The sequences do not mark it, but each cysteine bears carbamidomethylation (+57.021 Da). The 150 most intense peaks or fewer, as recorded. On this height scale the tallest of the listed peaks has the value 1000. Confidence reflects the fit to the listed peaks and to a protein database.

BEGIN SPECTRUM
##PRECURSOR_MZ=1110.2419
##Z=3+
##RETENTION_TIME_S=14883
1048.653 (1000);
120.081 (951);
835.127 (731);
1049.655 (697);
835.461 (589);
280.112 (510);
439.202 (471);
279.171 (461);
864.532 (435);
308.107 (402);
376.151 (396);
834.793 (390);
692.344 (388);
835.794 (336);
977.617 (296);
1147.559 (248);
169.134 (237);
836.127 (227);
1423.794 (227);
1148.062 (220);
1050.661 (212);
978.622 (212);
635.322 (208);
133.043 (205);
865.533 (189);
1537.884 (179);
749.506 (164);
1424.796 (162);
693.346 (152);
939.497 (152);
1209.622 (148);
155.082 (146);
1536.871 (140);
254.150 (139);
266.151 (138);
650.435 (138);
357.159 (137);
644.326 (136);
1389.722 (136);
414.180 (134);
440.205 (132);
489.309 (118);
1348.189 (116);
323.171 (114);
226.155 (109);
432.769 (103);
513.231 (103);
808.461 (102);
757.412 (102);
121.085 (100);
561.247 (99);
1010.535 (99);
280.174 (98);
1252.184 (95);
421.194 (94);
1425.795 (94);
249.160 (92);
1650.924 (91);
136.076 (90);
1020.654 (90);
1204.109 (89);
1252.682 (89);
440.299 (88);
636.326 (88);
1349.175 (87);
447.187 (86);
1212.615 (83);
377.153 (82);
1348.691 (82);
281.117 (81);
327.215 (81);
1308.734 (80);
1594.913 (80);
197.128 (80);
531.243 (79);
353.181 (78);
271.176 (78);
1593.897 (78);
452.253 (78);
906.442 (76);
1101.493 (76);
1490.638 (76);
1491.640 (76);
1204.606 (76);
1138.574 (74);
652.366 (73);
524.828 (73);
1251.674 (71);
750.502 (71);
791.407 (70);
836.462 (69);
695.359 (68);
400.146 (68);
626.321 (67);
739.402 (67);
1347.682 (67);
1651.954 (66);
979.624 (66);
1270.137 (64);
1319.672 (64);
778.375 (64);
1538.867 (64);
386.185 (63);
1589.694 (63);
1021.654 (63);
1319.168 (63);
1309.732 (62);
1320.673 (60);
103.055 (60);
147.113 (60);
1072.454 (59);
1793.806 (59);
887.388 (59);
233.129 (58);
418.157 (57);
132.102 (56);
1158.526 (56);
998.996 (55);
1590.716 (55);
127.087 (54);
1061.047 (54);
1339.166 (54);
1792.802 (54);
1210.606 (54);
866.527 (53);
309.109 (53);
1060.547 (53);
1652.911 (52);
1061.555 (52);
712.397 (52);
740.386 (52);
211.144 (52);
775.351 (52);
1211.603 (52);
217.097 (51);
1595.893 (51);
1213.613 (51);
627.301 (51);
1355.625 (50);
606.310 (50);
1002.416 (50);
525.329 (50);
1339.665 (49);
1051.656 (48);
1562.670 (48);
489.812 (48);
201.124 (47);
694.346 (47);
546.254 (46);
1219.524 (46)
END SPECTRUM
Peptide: AVRLPIVDIAPYDIGGPDQEFGVDVGPVCFL
P(correct): 99%
Could also be: none
Modifications: only the fixed ones; Error: +5.7 ppm; Explained intensity: 61%; Protein match: Collagen alpha-1(III) chain (COL3A1, P02461); Protein positions: 1436-1466; Residues the ladder does not order: A1-R3, P5-I6, P11-D13, P17-E20, F21-V23, P27-V28
Ions assigned:
* 1048.65 = b10
* 120.08 = immonium F
* 1049.66 = b10 isotope
* 280.11 = CF-CO internal
* 439.20 = y3
* 279.17 = y2
* 864.53 = b8
* 308.11 = CF internal
* 376.15 = PYD internal
* 692.34 = y6
* 977.62 = b9
* 169.13 = PV-CO internal
* 1423.79 = b13
* 1050.66 = b10 2nd isotope
* 978.62 = b9 isotope
* 635.32 = y5
* 133.04 = immonium C(cam)
* 865.53 = b8 isotope
* 1537.88 = b14 isotope
* 749.51 = b7
* 1424.80 = b13 isotope
* 693.35 = y6 isotope
* 155.08 = GP internal
* 1536.87 = b14
* 254.15 = VGP internal
* 650.44 = b6
* 357.16 = PVC internal
* 414.18 = GPVC internal
* 440.21 = y3 isotope
* 489.31 = b9 2+
* 1348.19 = b26 2+ isotope
* 432.77 = b8 2+
* 121.09 = immonium F isotope
* 280.17 = y2 isotope
* 421.19 = y3-H2O
* 1425.80 = b13 2nd isotope
* 1650.92 = b16
* 136.08 = immonium Y
* 1020.65 = a10
* 440.30 = b4
* 636.33 = y5 isotope
* 447.19 = APYD internal
* 377.15 = PYD internal isotope
* 1348.69 = b26 2+ 2nd isotope
* 281.12 = CF-CO internal isotope
* 327.22 = b3
* 1594.91 = b15 isotope
* 197.13 = PV internal
* 1593.90 = b15
* 906.44 = y8
* 524.83 = b10 2+
* 791.41 = y7
* 1347.68 = b26 2+
* 979.62 = b9 2nd isotope
* 1319.67 = b25 2+ isotope
* 1021.65 = a10 isotope
* 1319.17 = b25 2+
* 1793.81 = y17 isotope
* 132.10 = y1
* 127.09 = GP-CO internal
* 1061.05 = b20 2+ isotope
* 1339.17 = b26-NH3 2+
* 1792.80 = y17
* 309.11 = CF internal isotope
* 1060.55 = b20 2+
* 1061.56 = b20 2+ 2nd isotope
* 712.40 = b13 2+
* 211.14 = LP internal
* 525.33 = b10 2+ isotope
* 1339.67 = b26-NH3 2+ isotope
* 1051.66 = b10 3rd isotope
* 489.81 = b9 2+ isotope
* 694.35 = y6 2nd isotope
* 546.25 = PYDIG internal

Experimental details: The biological source of the sample is Homo sapiens. Fragmented by HCD.